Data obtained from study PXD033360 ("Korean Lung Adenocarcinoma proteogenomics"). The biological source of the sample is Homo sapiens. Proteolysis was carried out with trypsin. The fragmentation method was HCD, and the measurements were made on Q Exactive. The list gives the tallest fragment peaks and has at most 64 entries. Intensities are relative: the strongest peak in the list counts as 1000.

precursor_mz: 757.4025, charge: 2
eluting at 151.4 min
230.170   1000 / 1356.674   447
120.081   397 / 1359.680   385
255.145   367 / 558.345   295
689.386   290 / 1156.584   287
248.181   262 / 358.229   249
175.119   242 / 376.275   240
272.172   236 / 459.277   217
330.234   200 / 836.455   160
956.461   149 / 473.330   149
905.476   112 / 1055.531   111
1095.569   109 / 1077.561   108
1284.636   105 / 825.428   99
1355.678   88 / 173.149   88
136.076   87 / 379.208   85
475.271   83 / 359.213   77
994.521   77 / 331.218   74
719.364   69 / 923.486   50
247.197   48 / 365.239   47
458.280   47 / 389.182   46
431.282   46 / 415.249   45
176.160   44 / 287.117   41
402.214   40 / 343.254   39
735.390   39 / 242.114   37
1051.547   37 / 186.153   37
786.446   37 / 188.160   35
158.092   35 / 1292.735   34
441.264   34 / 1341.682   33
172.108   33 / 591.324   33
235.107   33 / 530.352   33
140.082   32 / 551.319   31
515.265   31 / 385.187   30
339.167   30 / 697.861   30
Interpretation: [+229.1629]-QTVMFSATFPR - 0.99
Modified residues: a TMT 6/10/11-plex tag on the N-terminus
Molecular formula: C66[13C]4H109N16[15N]O18S
Calculated mass: 1512.7962 Da
Intensity explained: 62%
Bond coverage: 10 of 10
Source protein: Probable ATP-dependent RNA helicase DDX46 (DDX46, Q7L014)
Location: 555-565
Organism: Homo sapiens
Order not fixed by the main ion series: none
Assigned peaks: immonium F 120.08 | y_1-NH3 158.09 | y_1 175.12 | intact tag 230.17 | int. FS 235.11 | y_2-NH3 255.15 | y_2 272.17 | a_1 330.23 | b_1 358.23 | y_3-NH3 402.21 | a_2 431.28 | b_2-H2O 441.26 | b_2 459.28 | a_3 530.35 | b_3 558.35 | y_5 591.32 | b_4 689.39 | y_7 825.43 | b_5 836.46 | b_6-H2O 905.48 | b_6 923.49 | y_8 956.46 | b_7 994.52 | y_9 1055.53 | b_8-H2O 1077.56 | b_8 1095.57 | y_10 1156.58